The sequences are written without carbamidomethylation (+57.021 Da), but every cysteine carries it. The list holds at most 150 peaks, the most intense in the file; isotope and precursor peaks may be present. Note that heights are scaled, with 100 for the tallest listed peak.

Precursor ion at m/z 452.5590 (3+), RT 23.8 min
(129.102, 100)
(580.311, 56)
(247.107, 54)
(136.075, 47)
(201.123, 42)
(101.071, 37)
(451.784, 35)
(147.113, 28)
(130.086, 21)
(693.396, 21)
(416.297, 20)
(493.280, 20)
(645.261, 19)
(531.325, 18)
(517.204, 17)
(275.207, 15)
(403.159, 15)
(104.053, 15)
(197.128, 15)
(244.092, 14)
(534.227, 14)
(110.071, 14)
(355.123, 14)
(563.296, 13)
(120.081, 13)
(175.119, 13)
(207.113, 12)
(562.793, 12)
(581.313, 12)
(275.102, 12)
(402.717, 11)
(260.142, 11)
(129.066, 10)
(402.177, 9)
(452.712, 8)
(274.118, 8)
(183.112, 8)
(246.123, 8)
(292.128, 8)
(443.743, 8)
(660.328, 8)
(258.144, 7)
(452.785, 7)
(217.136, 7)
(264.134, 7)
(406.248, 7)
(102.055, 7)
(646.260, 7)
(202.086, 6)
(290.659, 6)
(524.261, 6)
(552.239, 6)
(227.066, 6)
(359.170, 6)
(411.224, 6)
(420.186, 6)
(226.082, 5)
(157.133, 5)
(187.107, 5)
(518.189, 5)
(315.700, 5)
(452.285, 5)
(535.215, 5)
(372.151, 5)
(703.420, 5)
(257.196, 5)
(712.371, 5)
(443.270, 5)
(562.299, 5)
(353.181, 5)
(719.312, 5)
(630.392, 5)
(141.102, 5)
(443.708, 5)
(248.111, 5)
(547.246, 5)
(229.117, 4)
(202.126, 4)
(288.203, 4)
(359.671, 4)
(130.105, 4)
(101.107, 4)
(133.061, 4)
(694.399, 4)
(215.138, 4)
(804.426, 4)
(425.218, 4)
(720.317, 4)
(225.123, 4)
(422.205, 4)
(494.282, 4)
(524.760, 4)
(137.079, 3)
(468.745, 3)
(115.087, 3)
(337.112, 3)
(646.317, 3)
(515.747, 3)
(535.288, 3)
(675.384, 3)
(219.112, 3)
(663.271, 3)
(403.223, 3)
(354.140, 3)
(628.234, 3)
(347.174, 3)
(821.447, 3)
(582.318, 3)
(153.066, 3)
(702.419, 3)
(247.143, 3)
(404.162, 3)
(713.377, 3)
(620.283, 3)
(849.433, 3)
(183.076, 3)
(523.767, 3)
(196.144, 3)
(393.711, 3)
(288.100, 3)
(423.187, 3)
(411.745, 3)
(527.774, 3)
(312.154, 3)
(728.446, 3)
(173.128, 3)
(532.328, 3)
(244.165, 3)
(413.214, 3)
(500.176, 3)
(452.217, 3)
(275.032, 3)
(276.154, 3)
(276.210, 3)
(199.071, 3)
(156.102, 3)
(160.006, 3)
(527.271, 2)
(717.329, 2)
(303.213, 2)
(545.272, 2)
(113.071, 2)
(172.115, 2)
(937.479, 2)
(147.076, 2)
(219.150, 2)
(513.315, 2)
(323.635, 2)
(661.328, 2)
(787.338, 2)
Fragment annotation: 101.07 (a(1)+), 101.11 (imm K), 104.05 (imm M), 129.10 (y(1)-H2O+), 130.09 (y(1)-NH3+), 130.11 (y(1)-H2O+ isotope), 136.08 (imm Y), 137.08 (imm Y isotope), 147.11 (y(1)+), 173.13 (internal-LS-CO), 183.11 (internal-LS-H2O), 201.12 (internal-LS), 202.13 (internal-LS isotope), 244.09 (internal-QD), 247.14 (y(4)++), 257.20 (y(2)-H2O+), 260.14 (internal-MK), 264.13 (a(2)+), 274.12 (b(2)-H2O+), 275.10 (b(2)-NH3+), 275.21 (y(2)+), 276.21 (y(2)+ isotope), 290.66 (y(5)++), 292.13 (b(2)+), 347.17 (internal-SMK), 372.15 (internal-QDQ), 402.18 (b(3)-H2O+), 402.72 (y(7)-NH3++), 403.16 (b(3)-NH3+), 404.16 (b(3)-NH3+ isotope), 406.25 (y(3)+), 411.22 (y(7)++), 420.19 (b(3)+), 468.75 (y(8)++), 493.28 (y(4)+), 494.28 (y(4)+ isotope), 517.20 (b(4)-H2O+), 518.19 (b(4)-NH3+), 523.77 (y(9)-H2O++), 524.26 (y(9)-NH3++), 524.76 (y(9)-NH3++ isotope), 535.22 (b(4)+), 562.30 (y(5)-H2O+), 580.31 (y(5)+), 581.31 (y(5)+ isotope), 582.32 (y(5)+ 2nd isotope), 645.26 (b(5)-H2O+), 646.26 (b(5)-H2O+ isotope), 663.27 (b(5)+), 675.38 (y(6)-H2O+), 693.40 (y(6)+), 694.40 (y(6)+ isotope), 804.43 (y(7)-NH3+), 821.45 (y(7)+)
Plausible peptides:
  QYQDQLSSMKK | 0.99
Modifications: none; Elemental formula: C57H94N16O20S; Theoretical neutral mass: 1354.6551 Da; Matched intensity: 54%; Bonds covered: 9 of 10; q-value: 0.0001; Protein: POF1B helix-loop-helix domain-containing protein (pof1b, A0A671VND1); Location: 212-222; Measured neutral mass: 1354.655 Da

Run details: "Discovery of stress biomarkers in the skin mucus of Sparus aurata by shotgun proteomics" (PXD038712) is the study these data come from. The material is from Sparus aurata. Recorded for this sample: material: skin mucus; treatment: hypoxia. Digestion: trypsin. MS instrument: Q Exactive.